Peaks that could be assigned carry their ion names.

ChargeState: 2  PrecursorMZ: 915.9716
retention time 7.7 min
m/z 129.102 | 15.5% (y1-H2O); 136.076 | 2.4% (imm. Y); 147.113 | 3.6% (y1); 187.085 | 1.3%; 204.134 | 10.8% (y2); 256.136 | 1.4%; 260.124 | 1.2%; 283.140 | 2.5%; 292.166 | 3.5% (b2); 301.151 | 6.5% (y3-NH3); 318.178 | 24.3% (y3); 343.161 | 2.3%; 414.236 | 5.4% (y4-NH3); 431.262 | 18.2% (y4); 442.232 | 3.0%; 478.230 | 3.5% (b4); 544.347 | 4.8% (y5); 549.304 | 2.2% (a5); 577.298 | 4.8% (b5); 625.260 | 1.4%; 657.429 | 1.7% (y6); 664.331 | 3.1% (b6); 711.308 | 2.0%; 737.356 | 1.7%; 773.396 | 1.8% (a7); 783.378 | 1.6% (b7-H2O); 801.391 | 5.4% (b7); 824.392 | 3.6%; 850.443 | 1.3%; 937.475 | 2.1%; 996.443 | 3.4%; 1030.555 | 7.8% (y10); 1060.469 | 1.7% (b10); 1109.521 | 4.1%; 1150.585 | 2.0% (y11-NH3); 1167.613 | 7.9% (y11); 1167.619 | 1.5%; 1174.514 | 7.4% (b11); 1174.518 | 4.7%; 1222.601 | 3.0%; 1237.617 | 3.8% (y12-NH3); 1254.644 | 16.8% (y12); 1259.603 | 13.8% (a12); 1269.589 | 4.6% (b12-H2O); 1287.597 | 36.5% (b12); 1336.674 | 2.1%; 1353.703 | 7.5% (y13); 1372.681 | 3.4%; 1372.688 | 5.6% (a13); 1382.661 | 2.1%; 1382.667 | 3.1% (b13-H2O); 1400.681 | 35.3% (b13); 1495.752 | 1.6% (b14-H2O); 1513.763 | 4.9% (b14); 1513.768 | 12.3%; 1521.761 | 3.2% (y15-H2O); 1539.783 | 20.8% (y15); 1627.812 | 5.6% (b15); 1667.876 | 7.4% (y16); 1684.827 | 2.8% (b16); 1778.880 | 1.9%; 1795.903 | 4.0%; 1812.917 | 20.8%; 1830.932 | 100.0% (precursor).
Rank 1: YKGEVSHDGSNLIINGK
Probability correct: 99%
Not ruled out: none
Formula: C79H127N23O27
Bonds covered: 13 of 16
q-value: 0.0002

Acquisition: Protease: trypsin.